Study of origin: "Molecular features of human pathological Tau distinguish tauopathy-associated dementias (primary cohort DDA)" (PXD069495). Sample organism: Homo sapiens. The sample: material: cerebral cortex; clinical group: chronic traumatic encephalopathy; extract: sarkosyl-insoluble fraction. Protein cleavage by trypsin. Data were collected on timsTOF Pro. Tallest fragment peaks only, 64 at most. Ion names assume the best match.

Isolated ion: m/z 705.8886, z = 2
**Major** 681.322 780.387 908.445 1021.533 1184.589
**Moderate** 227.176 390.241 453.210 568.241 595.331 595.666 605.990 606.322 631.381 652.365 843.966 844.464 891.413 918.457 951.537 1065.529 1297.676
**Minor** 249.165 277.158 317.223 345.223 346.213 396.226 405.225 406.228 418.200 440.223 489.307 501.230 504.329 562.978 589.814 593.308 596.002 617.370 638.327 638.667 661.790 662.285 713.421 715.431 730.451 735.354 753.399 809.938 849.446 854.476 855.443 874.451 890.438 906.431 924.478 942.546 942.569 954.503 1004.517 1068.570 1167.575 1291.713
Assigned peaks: 453.21 y3 +YDR; 568.24 y4 +D; 681.32 y5 +L; 780.39 y6 +V; 908.45 y7 +Q; 1021.53 y8 +L; 1184.59 y9 +Y; 1297.68 y10 +L; 227.18 b2 +IL; 390.24 b3 +Y; 631.38 b5 +LQ; 730.45 b6 +V; 890.44 y7-H2O; 891.41 y7-NH3; 1004.52 y8-NH3; 1167.58 y9-NH3; 713.42 b6-NH3
Possible peptides:
#1 ILYLQVLDYDR, 99%
PTMs: none; Molecular formula: C66H103N15O19; Theoretical neutral mass: 1409.7555 Da; Error: +5.1 ppm; Backbone bonds with an ion: 8 of 10; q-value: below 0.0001; Protein match: Synaptotagmin-7 (SYT7, O43581); Residues: 218-228